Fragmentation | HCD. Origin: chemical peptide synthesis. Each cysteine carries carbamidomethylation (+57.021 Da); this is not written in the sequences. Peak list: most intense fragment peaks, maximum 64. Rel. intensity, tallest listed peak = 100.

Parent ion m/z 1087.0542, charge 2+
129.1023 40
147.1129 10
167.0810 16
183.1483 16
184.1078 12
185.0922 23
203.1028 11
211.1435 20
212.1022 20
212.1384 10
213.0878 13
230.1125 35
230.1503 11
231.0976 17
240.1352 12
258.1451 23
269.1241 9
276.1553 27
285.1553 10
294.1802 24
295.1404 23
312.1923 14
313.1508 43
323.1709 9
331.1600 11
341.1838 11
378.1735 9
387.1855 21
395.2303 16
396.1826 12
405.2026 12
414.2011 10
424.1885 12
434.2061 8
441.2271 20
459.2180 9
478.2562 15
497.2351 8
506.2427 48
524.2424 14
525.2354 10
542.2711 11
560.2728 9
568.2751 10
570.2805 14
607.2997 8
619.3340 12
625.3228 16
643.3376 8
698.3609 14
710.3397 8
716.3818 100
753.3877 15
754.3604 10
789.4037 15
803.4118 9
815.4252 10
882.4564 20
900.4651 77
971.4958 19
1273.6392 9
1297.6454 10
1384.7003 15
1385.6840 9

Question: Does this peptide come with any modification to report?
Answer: No, there is none to report.

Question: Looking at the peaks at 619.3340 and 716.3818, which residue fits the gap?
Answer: The gap equals 97.0478 and corresponds to proline (P), which has a residue mass of 97.0528.

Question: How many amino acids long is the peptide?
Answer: 22 amino acid residues.

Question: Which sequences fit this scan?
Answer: AGTTQTKTSGPATAPSPLTEEK, 0.99

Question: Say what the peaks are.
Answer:
| m/z | ion |
|---|---|
| 129.1023 | y1-H2O |
| 147.1129 | y1 |
| 167.0810 | int(PS-H2O) |
| 183.1483 | int(PL-CO) |
| 185.0922 | int(PS) |
| 203.1028 | int(TT) |
| 211.1435 | int(PL) |
| 212.1022 | b3-H2O |
| 212.1384 | int(TK-H2O) |
| 213.0878 | int(TE-H2O) |
| 230.1125 | b3 |
| 230.1503 | int(TK) |
| 231.0976 | int(TE) |
| 258.1451 | y2-H2O |
| 276.1553 | y2 |
| 294.1802 | int(PLT-H2O) |
| 312.1923 | int(PLT) |
| 313.1508 | b4-H2O |
| 331.1600 | b4 |
| 341.1838 | int(PATA) |
| 387.1855 | y3-H2O |
| 395.2303 | int(PSPL) |
| 405.2026 | y3 |
| 459.2180 | b5 |
| 506.2427 | y4 |
| 542.2711 | b12-H2O 2+ |
| 560.2728 | b6 |
| 619.3340 | y5 |
| 698.3609 | y6-H2O |
| 716.3818 | y6 |
| 789.4037 | b8 |
| 803.4118 | y7 |
| 882.4564 | y8-H2O |
| 900.4651 | y8 |
| 971.4958 | y9 |
| 1273.6392 | b14 |
| 1297.6454 | y13 |
| 1384.7003 | y14 |

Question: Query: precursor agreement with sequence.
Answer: Calculation gives m/z 1087.0528, hence an error of +1.3 ppm.

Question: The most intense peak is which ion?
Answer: That's y6 at m/z 716.3818, in other words the last 6 residues (PLTEEK), charge 1+.

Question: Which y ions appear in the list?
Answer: y1, y2, y3, y4, y5, y6, y7, y8, y9, y13 and y14.

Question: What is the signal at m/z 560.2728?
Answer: At m/z 560.2728: b6, corresponding to the first 6 residues (AGTTQT), charge 1+.